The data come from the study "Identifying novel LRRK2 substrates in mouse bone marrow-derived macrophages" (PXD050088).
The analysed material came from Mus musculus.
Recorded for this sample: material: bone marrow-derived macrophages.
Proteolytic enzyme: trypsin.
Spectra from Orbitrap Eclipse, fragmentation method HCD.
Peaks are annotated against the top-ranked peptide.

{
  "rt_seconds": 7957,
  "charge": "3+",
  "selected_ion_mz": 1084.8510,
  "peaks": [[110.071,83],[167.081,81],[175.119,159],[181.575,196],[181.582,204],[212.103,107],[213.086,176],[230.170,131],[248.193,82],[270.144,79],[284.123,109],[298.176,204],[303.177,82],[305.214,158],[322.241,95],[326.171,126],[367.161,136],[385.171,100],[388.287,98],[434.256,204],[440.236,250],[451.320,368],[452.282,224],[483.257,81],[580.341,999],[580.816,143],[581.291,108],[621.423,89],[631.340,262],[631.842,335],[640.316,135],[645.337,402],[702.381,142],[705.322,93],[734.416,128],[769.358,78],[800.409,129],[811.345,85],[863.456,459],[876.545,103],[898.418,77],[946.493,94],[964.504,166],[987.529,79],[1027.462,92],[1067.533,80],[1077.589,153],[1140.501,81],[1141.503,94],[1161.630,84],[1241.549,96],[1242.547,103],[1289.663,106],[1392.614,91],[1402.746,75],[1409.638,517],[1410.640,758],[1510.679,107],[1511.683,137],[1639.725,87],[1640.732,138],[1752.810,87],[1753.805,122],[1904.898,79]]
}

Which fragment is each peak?
175.119 y1 | 303.177 y2 | 440.236 y3 | 640.316 y5 | 769.358 y6 | 1140.501 y9 | 1241.549 y10 | 1409.638 y12 | 705.322 y12 2+ | 1510.679 y13 | 1639.725 y14 | 1752.810 y15 | 452.282 b1 | 580.341 b2 | 734.416 b4 | 863.456 b5 | 964.504 b6 | 1077.589 b7 | 1392.614 y12-NH3 | 946.493 b6-H2O | 1289.663 b9-H3PO4 | 1402.746 b10-H3PO4 | 270.144 internal TPA | 284.123 internal PGE | 385.171 internal PGET | 110.071 immonium H | 305.214 cleaved tag | 1141.503 y9 iso1 | 1242.547 y10 iso1 | 1410.640 y12 iso1 | 1511.683 y13 iso1 | 1640.732 y14 iso1 | 1753.805 y15 iso1

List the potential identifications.
[TMTpro]-FQPGETLT[Phospho]EILETPATNEQEAEHQR, probability 99%

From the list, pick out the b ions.
b1, b2, b4, b5, b6 and b7.